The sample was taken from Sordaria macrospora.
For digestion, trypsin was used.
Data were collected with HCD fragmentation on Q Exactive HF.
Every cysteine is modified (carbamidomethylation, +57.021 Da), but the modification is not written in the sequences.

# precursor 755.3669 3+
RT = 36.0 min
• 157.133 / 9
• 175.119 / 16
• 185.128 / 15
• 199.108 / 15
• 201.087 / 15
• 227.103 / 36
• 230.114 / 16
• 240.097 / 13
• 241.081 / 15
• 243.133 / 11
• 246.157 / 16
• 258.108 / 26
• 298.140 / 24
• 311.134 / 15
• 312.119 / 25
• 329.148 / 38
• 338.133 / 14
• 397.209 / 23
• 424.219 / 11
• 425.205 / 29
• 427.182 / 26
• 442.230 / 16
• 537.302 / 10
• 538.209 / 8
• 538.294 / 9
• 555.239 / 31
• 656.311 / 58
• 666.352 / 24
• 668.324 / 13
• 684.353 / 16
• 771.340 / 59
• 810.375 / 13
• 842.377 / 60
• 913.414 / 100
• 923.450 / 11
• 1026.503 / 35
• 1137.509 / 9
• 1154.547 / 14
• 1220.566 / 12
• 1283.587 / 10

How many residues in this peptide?
It has 21 residues.

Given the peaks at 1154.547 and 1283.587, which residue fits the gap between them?
They sit 129.040 apart, and that matches glutamate (E) (residue mass 129.043).

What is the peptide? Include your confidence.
{"QEALLEPEAEQIAAN(deam)GSHEAR": 0.99}

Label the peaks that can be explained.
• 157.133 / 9 [internal AL-CO]
• 175.119 / 16 [y1]
• 185.128 / 15 [internal AL]
• 199.108 / 15 [internal EP-CO]
• 201.087 / 15 [internal EA]
• 227.103 / 36 [internal EP]
• 230.114 / 16 [a2]
• 240.097 / 13 [b2-H2O]
• 241.081 / 15 [b2-NH3]
• 243.133 / 11 [internal LE]
• 246.157 / 16 [y2]
• 258.108 / 26 [b2]
• 298.140 / 24 [internal PEA]
• 311.134 / 15 [b3-H2O]
• 312.119 / 25 [b3-NH3]
• 329.148 / 38 [b3]
• 338.133 / 14 [?]
• 397.209 / 23 [?]
• 424.219 / 11 [b4-H2O]
• 425.205 / 29 [b4-NH3]
• 427.182 / 26 [internal EPEA]
• 442.230 / 16 [b4]
• 537.302 / 10 [b5-H2O]
• 538.209 / 8 [?]
• 538.294 / 9 [b5-NH3]
• 555.239 / 31 [internal PEAEQ]
• 656.311 / 58 [y6]
• 666.352 / 24 [b6-H2O]
• 668.324 / 13 [internal PEAEQI]
• 684.353 / 16 [b6]
• 771.340 / 59 [y7]
• 810.375 / 13 [?]
• 842.377 / 60 [y8]
• 913.414 / 100 [y9]
• 923.450 / 11 [?]
• 1026.503 / 35 [y10]
• 1137.509 / 9 [?]
• 1154.547 / 14 [y11]
• 1220.566 / 12 [?]
• 1283.587 / 10 [y12]

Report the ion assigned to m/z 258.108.
At m/z 258.108: b2, corresponding to the first 2 residues (QE), charge 1+.

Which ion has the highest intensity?
It is y9 at m/z 913.414: the last 9 residues (AANGSHEAR), charge 1+.